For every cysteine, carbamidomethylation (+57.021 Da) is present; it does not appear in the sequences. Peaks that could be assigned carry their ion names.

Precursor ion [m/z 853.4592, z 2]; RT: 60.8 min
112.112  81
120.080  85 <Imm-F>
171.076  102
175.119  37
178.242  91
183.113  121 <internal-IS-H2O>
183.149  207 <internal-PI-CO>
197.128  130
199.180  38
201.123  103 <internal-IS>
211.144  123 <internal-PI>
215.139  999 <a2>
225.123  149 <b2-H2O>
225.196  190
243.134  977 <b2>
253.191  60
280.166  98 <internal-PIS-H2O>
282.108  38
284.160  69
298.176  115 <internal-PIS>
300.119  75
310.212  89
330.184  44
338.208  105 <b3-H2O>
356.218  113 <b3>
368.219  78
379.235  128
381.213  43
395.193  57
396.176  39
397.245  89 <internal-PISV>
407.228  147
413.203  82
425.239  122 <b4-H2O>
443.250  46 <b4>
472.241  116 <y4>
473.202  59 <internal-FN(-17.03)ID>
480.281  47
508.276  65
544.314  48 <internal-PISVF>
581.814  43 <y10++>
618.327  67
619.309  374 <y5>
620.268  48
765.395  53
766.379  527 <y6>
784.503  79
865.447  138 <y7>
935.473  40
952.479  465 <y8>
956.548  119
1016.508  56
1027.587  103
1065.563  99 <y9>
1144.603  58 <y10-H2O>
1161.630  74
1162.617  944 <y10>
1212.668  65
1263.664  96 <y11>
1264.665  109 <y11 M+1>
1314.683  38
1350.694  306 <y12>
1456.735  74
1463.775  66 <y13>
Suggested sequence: ELISTPISVFFN(-17.03)IDK, probability 0.70
Observed mass: 1704.904 Da

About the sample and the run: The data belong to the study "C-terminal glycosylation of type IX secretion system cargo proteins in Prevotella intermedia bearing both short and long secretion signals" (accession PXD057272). The sample was taken from Prevotella intermedia ATCC 25611 = DSM 20706. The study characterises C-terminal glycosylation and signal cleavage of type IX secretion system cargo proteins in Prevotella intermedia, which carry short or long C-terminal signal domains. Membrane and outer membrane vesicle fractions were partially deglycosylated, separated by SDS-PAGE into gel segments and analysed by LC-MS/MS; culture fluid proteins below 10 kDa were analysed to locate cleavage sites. Conditions of this sample: strain: ATCC 25611; medium: brain-heart infusion and tryptic soy broth with hemin, vitamin K and cysteine; time: 24 h growth. The enzyme used for digestion was trypsin. Spectra were acquired on Orbitrap Fusion Lumos.